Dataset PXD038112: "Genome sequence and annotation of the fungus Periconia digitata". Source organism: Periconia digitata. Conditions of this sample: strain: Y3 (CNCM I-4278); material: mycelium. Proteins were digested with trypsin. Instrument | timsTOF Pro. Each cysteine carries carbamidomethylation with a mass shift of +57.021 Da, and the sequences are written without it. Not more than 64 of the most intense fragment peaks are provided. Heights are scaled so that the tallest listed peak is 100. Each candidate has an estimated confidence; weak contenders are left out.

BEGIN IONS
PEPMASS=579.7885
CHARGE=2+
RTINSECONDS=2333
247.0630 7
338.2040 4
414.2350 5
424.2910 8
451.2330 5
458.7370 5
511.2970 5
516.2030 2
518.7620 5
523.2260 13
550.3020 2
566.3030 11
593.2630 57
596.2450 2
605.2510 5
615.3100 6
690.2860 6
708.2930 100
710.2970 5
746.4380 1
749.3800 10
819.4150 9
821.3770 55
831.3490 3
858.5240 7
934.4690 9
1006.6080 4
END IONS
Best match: (-17.03)-QILLDAMDTR [strong, 90%]
PTMs: cyclisation to pyroglutamate on the N-terminus
Theoretical neutral mass: 1157.5751 Da
Bonds covered: 4 of 9
Protein's organism: Periconia digitata
Precursor neutral mass: 1157.562 Da
Peak identities: 708.2930 is y6 | 593.2630 is y5 | 821.3770 is y7 | 934.4690 is y8 | 690.2860 is y6-H2O | 458.7370 is y8-H2O^2 | 338.2040 is b3